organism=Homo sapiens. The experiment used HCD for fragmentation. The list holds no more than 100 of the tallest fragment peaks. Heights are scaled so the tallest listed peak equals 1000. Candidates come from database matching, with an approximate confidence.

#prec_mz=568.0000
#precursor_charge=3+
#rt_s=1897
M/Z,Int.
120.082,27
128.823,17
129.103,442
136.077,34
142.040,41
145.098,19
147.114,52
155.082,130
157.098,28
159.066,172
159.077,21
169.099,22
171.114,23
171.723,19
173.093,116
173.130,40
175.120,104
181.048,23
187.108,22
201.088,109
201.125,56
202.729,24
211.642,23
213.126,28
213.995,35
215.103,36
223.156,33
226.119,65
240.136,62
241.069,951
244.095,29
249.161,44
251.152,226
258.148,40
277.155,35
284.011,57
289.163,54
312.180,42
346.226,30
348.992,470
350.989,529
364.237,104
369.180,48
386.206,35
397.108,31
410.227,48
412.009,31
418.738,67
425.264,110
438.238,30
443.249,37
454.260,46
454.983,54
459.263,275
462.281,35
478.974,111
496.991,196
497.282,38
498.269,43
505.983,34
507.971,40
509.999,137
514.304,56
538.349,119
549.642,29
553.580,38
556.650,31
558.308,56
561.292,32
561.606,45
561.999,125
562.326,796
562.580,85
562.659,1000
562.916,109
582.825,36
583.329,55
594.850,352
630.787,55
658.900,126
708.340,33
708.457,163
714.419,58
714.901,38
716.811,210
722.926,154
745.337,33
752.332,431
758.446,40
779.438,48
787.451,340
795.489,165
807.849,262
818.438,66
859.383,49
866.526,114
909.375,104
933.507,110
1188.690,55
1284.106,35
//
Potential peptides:
1. KEQKPPQASGLLLHR: almost certain, 99%
Matched intensity: 38%
Organism: Homo sapiens
Order taken from the database: P5-Q7, G10-L11
Interpreted peaks: 175.120 [y1] | 240.136 [b2-H2O] | 258.148 [b2] | 312.180 [y2] | 364.237 [internal LLH] | 369.180 [b3-NH3] | 386.206 [b3] | 410.227 [b7-NH3++] | 418.738 [b7++] | 425.264 [y3] | 454.260 [b8++] | 514.304 [b4] | 538.349 [y4] | 561.999 [parent-H2O+++] | 562.326 [parent-NH3+++] | 562.659 [parent-NH3+++ isotope] | 582.825 [b11++] | 594.850 [y11++] | 658.900 [y12++] | 708.457 [y6] | 714.419 [y13-NH3++] | 722.926 [y13++] | 787.451 [y14++] | 795.489 [y7] | 866.526 [y8] | 1188.690 [y11]